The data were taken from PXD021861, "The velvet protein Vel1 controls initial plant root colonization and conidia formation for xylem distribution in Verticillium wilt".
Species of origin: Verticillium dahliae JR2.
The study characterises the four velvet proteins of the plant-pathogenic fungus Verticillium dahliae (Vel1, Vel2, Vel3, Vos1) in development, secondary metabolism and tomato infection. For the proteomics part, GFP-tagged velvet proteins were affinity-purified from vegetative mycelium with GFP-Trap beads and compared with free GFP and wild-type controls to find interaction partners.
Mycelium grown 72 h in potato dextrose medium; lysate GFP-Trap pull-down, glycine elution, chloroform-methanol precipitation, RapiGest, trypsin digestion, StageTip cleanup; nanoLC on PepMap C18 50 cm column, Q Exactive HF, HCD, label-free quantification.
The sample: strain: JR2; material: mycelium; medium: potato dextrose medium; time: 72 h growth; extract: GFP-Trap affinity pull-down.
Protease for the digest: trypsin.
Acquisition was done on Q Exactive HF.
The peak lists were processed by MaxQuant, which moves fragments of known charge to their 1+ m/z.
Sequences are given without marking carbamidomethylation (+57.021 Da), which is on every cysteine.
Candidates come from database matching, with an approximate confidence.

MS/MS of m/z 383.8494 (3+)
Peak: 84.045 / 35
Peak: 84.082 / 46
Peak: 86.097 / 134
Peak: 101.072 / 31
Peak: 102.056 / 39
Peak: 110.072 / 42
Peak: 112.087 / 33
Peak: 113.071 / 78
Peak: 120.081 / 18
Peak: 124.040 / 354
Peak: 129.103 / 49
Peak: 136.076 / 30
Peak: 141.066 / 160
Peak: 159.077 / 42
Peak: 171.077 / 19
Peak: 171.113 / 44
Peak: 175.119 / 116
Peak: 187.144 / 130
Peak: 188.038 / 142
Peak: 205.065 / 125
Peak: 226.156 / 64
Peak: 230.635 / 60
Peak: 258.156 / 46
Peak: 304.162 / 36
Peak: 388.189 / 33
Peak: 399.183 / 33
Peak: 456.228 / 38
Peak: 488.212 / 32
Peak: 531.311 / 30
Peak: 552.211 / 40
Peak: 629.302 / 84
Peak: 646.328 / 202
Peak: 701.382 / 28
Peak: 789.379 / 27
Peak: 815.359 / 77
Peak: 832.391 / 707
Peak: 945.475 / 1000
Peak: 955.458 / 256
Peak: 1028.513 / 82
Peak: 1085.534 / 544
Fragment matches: y1 +R = 175.12, y2 +E = 304.16, y3++ +R = 230.64, y5 +GE = 646.33, y6++ +E = 388.19, y7 +G = 832.39, y8 +L = 945.48, b2 +GM[+15.9949] = 205.07, b9++ = 488.21, y5-NH3 = 629.30, y7-NH3 = 815.36, y9-CH4SO = 1028.51, b2-CH4SO = 141.07, int. LG = 171.11, E-H2O immonium = 84.05, L/I immonium = 86.10, E immonium = 102.06, R-NH3 immonium = 112.09
Peptide: GM[+15.9949]LGEGERER
Probability correct: 0.99
PTMs: oxidation on M2
Precursor mass error: +1.7 ppm
Share of listed intensity explained: 59%
Backbone bonds with an ion: 7 of 9